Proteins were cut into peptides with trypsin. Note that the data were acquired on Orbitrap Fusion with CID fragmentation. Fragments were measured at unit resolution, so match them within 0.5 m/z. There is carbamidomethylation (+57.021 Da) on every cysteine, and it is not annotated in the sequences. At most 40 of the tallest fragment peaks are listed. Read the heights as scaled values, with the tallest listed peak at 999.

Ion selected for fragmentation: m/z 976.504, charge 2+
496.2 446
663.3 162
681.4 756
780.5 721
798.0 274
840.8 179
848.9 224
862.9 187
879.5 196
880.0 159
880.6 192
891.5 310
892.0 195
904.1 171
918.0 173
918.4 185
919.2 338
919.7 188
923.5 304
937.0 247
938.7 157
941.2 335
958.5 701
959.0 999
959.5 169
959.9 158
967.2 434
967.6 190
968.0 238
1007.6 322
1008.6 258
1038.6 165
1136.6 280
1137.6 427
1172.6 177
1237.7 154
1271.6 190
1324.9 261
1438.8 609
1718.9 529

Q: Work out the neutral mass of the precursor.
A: First m/z − 1.00728, then × 2: 1950.993 Da.

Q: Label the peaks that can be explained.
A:
* 496.2 = y4
* 663.3 = y6-H2O or y12²⁺
* 681.4 = y6
* 780.5 = y7
* 840.8 = y15²⁺
* 879.5 = y8
* 891.5 = y16²⁺
* 918.0 = y17-H2O²⁺
* 967.2 = precursor-H2O²⁺
* 1007.6 = y9
* 1008.6 = y9+i
* 1136.6 = y10
* 1172.6 = b11
* 1237.7 = y11
* 1271.6 = b12
* 1324.9 = y12
* 1438.8 = y13
* 1718.9 = b16

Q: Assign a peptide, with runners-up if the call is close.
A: VATEINSTEQVVGKFDSK
Reliability: secure, 99%
Not ruled out: none

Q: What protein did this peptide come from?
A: Magnesium-chelatase subunit ChlI-1, chloroplastic (CHLI1, P16127), residues 64 to 81 (not unique: other genes encoding it, 1).

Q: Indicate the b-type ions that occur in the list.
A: b11, b12 and b16.